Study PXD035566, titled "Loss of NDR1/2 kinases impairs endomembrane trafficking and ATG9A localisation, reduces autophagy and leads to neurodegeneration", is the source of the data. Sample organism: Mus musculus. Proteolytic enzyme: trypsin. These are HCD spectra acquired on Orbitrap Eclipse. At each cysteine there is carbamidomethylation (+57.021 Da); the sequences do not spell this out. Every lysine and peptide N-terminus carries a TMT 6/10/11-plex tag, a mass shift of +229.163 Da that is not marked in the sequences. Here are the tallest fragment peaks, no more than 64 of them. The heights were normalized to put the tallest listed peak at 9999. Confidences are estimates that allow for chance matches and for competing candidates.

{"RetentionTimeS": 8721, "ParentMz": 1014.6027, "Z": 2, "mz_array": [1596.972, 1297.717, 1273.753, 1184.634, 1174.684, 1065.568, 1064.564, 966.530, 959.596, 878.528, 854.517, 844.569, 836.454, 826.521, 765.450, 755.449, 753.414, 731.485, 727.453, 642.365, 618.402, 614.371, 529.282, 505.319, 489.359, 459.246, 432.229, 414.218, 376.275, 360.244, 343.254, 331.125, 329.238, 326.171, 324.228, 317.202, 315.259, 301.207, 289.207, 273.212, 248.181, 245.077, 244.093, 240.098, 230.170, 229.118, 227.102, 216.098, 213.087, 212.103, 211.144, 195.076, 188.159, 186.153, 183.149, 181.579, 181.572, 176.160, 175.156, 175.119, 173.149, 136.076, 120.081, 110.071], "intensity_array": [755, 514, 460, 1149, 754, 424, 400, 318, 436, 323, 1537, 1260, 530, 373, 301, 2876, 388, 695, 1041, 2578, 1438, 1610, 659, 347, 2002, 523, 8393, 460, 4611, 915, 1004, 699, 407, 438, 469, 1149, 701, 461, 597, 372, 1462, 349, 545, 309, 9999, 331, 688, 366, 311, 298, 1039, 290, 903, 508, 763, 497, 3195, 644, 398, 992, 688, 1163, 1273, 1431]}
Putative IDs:
1. SDPLLVSQDLLEIK, probability 99%
Modifications: only the fixed ones
Molecular formula: C86[13C]8H160N18[15N]2O28
Theoretical neutral mass: 2027.1920 Da
Error: -0.6 ppm
Intensity explained: 69%
Cleavages seen: 12 of 13
Organism: Mus musculus
Observed mass: 2027.191 Da
Fragment ions:
  376.275 y1
  489.359 y2
  618.402 y3
  731.485 y4
  844.569 y5
  959.596 y6
  1174.684 y8
  1273.753 y9
  1596.972 y12
  317.202 b1
  432.229 b2
  529.282 b3
  642.365 b4
  755.449 b5
  854.517 b6
  1184.634 b9
  1297.717 b10
  414.218 b2-H2O
  289.207 a1
  614.371 a4
  727.453 a5
  826.521 a6
  183.149 int PL-CO
  211.144 int PL
  213.087 int DP
  216.098 int SQ
  229.118 int DL
  244.093 int QD
  324.228 int PLL
  326.171 int DPL
  331.125 int SQD
  230.170 cleaved tag